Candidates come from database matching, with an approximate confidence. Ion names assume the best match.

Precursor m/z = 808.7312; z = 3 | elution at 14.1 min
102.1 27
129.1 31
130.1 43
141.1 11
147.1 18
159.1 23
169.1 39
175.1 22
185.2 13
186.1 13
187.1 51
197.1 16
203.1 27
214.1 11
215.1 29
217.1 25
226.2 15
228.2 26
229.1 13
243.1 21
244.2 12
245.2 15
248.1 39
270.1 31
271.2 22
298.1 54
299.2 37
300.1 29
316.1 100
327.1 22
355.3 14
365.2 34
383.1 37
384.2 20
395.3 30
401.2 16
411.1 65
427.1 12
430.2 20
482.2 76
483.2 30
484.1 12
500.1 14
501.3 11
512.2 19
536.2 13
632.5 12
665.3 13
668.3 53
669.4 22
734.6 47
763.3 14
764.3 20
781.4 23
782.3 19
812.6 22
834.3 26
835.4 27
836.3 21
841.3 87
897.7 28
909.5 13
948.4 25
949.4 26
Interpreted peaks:
b3+: 316.1
y15++: 841.3
y4+: 482.2
b3-H2O+: 298.1
y5+: 668.3
b2+: 187.1
y12++: 734.6
y1-NH3+: 130.1
b2-H2O+: 169.1
y2+: 248.1
y1-H2O+: 129.1
y4+ 13C: 483.2
y3+: 395.3
y16++: 897.7
a1+: 102.1
immonium W: 159.1
y6+: 781.4
y5+ 13C: 669.4
y14++: 812.6
y1+: 147.1
a4+ or b8++: 401.2
y7+: 909.5
Top hit: EGEIAMLGGVGEENEKLWSFTK (confidence 0.99)
Modifications: none | Calculated mass: 2423.1679 Da | Precursor error: +1.6 ppm | Intensity explained: 50% | Bond coverage: 13 of 21 | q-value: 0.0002

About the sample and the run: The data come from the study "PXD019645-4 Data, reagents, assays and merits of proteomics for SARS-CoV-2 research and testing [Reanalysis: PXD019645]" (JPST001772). Proteins were subjected to digestion with trypsin. Instrument: Orbitrap Fusion Lumos. Expect fragment mass errors of up to 0.5 m/z.